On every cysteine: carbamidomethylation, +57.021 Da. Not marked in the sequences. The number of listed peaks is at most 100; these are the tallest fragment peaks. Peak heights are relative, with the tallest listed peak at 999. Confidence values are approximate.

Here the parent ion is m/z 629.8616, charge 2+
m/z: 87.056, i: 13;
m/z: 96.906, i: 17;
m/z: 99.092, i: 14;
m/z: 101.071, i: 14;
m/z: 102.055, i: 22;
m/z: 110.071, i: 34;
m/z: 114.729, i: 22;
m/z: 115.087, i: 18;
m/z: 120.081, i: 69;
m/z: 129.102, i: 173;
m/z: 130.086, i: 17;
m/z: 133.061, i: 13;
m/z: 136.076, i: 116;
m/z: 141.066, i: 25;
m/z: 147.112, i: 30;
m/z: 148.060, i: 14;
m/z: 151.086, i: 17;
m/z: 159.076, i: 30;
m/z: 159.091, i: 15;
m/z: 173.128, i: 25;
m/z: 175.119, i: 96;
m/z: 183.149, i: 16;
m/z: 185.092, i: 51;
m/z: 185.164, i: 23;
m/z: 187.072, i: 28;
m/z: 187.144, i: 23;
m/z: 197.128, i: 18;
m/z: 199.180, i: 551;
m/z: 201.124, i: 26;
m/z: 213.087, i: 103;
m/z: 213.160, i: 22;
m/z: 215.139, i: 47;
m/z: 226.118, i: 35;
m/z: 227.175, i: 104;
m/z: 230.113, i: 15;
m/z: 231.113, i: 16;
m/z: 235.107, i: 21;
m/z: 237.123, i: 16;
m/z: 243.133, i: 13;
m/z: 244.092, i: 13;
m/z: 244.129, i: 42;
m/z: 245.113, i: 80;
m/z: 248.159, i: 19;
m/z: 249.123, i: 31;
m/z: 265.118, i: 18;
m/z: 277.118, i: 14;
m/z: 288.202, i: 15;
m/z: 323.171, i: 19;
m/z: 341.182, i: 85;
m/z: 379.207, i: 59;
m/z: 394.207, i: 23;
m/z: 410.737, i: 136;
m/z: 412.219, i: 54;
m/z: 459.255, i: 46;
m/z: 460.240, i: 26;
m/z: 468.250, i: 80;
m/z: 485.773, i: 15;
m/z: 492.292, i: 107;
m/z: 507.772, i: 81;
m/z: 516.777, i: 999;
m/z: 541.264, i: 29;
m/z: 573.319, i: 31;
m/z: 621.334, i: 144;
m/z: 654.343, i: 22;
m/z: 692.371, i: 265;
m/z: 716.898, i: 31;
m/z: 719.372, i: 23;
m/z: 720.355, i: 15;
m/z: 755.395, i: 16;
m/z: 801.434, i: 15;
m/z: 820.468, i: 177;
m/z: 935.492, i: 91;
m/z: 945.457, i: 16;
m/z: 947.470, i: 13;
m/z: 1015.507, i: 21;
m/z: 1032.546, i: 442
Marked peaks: 175.119 (y1 +R); 379.207 (y3 +GF); 492.292 (y4 +L); 621.334 (y5 +E); 692.371 (y6 +A); 820.468 (y7 +K); 410.737 (y7(2+)); 935.492 (y8 +D); 468.250 (y8(2+)); 1032.546 (y9 +P); 516.777 (y9(2+)); 573.319 (y10(2+) +I); 227.175 (b2 +LI); 507.772 (y9-H2O(2+)); 199.180 (a2); 185.092 (int PD-CO); 213.087 (int PD); 215.139 (int EL-CO); 243.133 (int EL); 244.129 (int DK); 341.182 (int PDK); 412.219 (int PDKA); 541.264 (int PDKAE); 654.343 (int PDKAEL); 102.055 (E immonium); 120.081 (F immonium)
Top candidate: LIPDKAELGFR 0.99
Chemical formula: C58H95N15O16 | Precursor mass error: +0.4 ppm | Matched intensity: 74% | Backbone bonds with an ion: 9 of 10 | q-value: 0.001 | Measured neutral mass: 1257.709 Da | Order not fixed by the main ion series: G9-F10

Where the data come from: Species sampled: Phormidium sp. OSCR. Experimental condition: material: cell pellet; treatment: 13C-bicarbonate (2% 13C); setting: stirred photobioreactor, 16:8 h light:dark. The digest was prepared with trypsin. Which instrument and fragmentation? Q Exactive and HCD.